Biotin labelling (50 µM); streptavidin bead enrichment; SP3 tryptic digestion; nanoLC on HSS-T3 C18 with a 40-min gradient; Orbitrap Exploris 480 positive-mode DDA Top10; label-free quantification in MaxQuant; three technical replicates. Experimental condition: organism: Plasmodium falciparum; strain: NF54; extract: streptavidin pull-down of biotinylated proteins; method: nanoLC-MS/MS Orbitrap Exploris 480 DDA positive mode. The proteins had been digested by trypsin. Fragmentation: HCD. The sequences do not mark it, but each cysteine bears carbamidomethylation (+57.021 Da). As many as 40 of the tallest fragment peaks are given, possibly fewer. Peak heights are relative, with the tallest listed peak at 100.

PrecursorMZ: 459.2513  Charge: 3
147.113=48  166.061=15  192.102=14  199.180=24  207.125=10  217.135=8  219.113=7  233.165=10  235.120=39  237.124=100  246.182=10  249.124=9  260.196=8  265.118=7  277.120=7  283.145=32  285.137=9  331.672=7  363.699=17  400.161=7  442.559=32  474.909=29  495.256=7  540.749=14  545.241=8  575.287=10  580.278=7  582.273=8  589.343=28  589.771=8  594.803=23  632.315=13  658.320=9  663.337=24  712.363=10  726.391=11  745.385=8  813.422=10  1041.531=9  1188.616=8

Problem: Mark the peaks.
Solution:
147.113 y1 +K
495.256 y4 +NFS
632.315 y5 +H
575.287 y9++
199.180 a2

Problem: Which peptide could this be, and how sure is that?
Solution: ILFEQIHNFSK (confidence 0.99)

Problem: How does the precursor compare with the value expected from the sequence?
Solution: Computed m/z 459.2505, giving +1.8 ppm error.

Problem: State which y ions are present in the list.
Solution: y1, y4, y5 and y9.